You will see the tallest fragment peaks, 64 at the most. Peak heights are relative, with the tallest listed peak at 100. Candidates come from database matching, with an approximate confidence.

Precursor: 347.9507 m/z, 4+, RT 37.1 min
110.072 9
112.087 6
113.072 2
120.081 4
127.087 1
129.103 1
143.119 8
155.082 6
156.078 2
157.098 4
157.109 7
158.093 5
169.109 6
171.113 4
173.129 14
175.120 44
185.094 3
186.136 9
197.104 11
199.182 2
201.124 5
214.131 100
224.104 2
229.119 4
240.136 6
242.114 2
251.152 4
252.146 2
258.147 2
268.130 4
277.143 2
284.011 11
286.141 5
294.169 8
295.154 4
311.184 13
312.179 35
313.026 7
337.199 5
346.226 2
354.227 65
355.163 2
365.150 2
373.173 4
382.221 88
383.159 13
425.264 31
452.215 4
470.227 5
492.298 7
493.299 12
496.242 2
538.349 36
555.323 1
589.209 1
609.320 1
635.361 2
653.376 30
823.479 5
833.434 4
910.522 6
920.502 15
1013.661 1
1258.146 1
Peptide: RGPAPSGLDLLHR (firm)
Mods: none
Precursor error: +3.8 ppm
Share of listed intensity explained: 82%
Bonds covered: 10 of 12
From protein: Zinc transporter ZIP5 (SLC39A5, Q6ZMH5)
Residues: 130-142
Precursor neutral mass: 1387.774 Da
Fragment annotation: 175.120 [y1] | 312.179 [y2] | 425.264 [y3] | 538.349 [y4] | 653.376 [y5] | 823.479 [y7] | 910.522 [y8] | 214.131 [b2] | 311.184 [b3] | 382.221 [b4] | 157.109 [y1-H2O] | 158.093 [y1-NH3] | 294.169 [y2-H2O] | 295.154 [y2-NH3] | 635.361 [y5-H2O] | 197.104 [b2-NH3] | 833.434 [b9-H2O] | 186.136 [a2] | 354.227 [a4] | 127.087 [int GP-CO] | 143.119 [int GL-CO] | 155.082 [int GP] | 157.098 [int PS-CO] | 171.113 [int GL] | 185.094 [int PS] | 201.124 [int LD-CO] | 224.104 [int PSG-H2O] | 229.119 [int LD] | 240.136 [int SGL-H2O] | 242.114 [int PSG] | 251.152 [int LH] | 258.147 [int SGL] | 286.141 [int GLD] | 373.173 [int SGLD] | 470.227 [int PSGLD] | 110.072 [imm H] | 112.087 [imm R-NH3]

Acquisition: The sample originates from Homo sapiens. Fragment ions were generated by HCD.